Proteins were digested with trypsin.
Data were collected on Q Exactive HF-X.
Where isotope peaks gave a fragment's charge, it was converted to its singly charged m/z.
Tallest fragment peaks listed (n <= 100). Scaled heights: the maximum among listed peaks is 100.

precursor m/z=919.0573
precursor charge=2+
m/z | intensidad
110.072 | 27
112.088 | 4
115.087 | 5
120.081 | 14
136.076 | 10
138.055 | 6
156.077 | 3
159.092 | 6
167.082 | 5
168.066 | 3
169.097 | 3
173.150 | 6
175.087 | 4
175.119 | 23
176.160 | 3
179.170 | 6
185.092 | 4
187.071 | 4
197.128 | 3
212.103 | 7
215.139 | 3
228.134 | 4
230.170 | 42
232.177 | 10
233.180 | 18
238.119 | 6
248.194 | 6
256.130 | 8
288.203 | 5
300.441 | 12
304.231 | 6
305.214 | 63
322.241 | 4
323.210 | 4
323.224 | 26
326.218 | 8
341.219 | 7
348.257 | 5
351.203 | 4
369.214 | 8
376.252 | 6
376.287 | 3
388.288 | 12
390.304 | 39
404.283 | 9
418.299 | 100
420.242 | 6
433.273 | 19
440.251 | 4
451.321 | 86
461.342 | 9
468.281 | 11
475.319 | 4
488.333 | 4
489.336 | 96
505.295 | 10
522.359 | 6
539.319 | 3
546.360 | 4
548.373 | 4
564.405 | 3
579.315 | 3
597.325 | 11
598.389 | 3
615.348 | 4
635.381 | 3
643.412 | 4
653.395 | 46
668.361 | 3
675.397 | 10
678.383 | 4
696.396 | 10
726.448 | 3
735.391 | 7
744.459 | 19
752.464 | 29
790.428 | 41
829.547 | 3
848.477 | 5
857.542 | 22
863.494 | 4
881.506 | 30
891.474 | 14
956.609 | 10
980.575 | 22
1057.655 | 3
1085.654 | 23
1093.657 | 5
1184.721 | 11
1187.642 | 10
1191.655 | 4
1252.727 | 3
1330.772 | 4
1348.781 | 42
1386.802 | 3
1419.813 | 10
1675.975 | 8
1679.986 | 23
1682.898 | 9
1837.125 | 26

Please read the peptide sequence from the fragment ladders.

The 2+ precursor at m/z 919.0573 corresponds to a neutral mass of 1836.100 Da.

Beginning at water plus a proton (19.018), read the y ions from the C-terminus:
y1 451.321: +432.303 = K(+304.21)
y? 653.395: +202.074 = possibly A + M, or D + S
y? 752.464: +99.069 = V
y? 881.506: +129.042 = E
y? 980.575: +99.069 = V
y? 1093.657: +113.082 = L/I
y? 1348.781: +255.124 = a stretch of undetermined residues
y? 1419.813: +71.032 = A
The gap from the last y ion to the whole peptide (MH+) is 417.29, which corresponds to L/I with the terminal +304.21

Series: b; read from: N-terminus; start: a proton (1.007):
b1 418.299: +417.292 = L/I with the terminal +304.21
b2 489.336: +71.037 = A
b4 643.412: +154.076 = possibly G + P
b5 744.459: +101.047 = T
b6 857.542: +113.083 = L/I
b7 956.609: +99.067 = V
b8 1085.654: +129.045 = E
b9 1184.721: +99.067 = V
b? 1386.802: +202.081 = possibly A + M, or T + T
From the last b ion up to MH+ less water: 432.29 = K(+304.21)

Combined: [+304.2071]-LA<gap 154.076>TLVEV<gap 202.081>K[+304.2071]. These steps give only the mass of each gap. Any L could be I.

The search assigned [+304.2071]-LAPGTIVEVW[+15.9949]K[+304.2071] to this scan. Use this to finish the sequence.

154.076 = PG (calculated 154.074)
202.081 = W[+15.9949] (calculated 202.074)
Calculated mass 1836.101 Da; observed 1836.100 Da.

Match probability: 90%
Peak labels: b1 at 418.299, b2 at 489.336, y1 at 451.321, whole tag at 305.214, y2 at 653.395, y9 at 1348.781, a1 at 390.304, y4 at 881.506, y3 at 752.464, b8 at 1085.654, b6 at 857.542, y5 at 980.575, b5 at 744.459, b9 at 1184.721, PGTIVE internal at 597.325, PGTIV internal at 468.281, y10 at 1419.813, b7 at 956.609, a2 at 461.342, PGTI internal at 369.214, PGT internal at 256.130, PGT-18 internal at 238.119, immonium W at 159.092, y6 at 1093.657, y4-18 at 863.494, y9-18 at 1330.772, b4 at 643.412, b5-18 at 726.448, TI-18 internal at 197.128, b10 at 1386.802, AP internal at 169.097, TI internal at 215.139, a6 at 829.547, a8 at 1057.655, y2-18 at 635.381